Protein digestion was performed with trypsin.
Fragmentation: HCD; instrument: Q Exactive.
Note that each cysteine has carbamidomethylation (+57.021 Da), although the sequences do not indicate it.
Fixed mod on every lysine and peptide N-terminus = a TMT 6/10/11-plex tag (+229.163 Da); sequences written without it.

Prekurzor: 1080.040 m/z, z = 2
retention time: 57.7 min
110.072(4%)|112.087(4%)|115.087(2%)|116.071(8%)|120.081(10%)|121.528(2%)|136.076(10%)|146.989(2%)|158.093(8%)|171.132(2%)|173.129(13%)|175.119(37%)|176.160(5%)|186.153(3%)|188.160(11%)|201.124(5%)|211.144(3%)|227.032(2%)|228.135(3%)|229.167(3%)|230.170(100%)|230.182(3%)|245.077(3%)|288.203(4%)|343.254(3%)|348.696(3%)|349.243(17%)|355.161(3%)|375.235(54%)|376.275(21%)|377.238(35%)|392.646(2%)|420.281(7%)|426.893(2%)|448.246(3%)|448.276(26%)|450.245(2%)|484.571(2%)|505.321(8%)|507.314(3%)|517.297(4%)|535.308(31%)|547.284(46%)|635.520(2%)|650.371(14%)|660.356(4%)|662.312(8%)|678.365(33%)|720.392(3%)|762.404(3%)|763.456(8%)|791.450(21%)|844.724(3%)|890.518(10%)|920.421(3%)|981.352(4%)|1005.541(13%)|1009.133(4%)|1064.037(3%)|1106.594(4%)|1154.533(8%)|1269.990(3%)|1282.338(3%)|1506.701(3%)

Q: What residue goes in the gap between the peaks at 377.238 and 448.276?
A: It works out to 71.038, which fits alanine (A) (residue mass 71.037).

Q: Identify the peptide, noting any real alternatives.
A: FASE(me)IVDTVYEDGDSIR, 0.90

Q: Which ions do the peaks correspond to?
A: 175.119 y1, 288.203 y2, 375.235 y3, 547.284 y5, 662.312 y6, 1154.533 y10, 377.238 b1, 448.276 b2, 535.308 b3, 678.365 b4, 791.450 b5, 890.518 b6, 1005.541 b7, 1106.594 b8, 158.093 y1-NH3, 517.297 b3-H2O, 660.356 b4-H2O, 349.243 a1, 420.281 a2, 507.314 a3, 650.371 a4, 763.456 a5, 173.129 TV-CO internal, 201.124 TV internal, 245.077 ED internal, 112.087 imm(R-NH3), 120.081 imm(F), 136.076 imm(Y), 230.170 whole tag